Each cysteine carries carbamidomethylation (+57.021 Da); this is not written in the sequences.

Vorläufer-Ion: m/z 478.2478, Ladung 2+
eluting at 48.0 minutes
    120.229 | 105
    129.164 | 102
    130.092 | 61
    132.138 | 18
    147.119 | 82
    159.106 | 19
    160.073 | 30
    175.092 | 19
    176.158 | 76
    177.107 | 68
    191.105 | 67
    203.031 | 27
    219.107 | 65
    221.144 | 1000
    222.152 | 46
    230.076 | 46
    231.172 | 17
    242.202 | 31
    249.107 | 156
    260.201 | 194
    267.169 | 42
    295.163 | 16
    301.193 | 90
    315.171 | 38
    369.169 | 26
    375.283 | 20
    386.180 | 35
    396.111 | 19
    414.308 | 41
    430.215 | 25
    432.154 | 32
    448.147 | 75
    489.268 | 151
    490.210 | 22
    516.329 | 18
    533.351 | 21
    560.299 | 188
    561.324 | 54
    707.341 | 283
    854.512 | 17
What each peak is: 260.201 y2 | 560.299 y6 | 489.268 y5
Peptide call: TFFAGGDLK, fairly confident
Theoretical neutral mass: 954.4811 Da
Backbone bonds with an ion: 3 of 8
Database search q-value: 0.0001
Taxon: Mycolicibacterium smegmatis
Measured neutral mass: 954.481 Da
Residues whose order the peaks leave open: T1-F3, G5-D7, L8-K9

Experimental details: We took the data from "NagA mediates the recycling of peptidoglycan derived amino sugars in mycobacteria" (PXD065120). The material is from Mycolicibacterium smegmatis. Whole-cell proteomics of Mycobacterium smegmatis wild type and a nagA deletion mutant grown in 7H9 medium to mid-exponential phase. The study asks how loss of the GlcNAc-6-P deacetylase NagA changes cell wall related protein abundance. The sample: material: whole cells; medium: Middlebrook 7H9; time: mid-exponential phase (OD600 0.8); genotype: nagA deletion mutant. The digest was prepared with trypsin. Instrument = Orbitrap Fusion.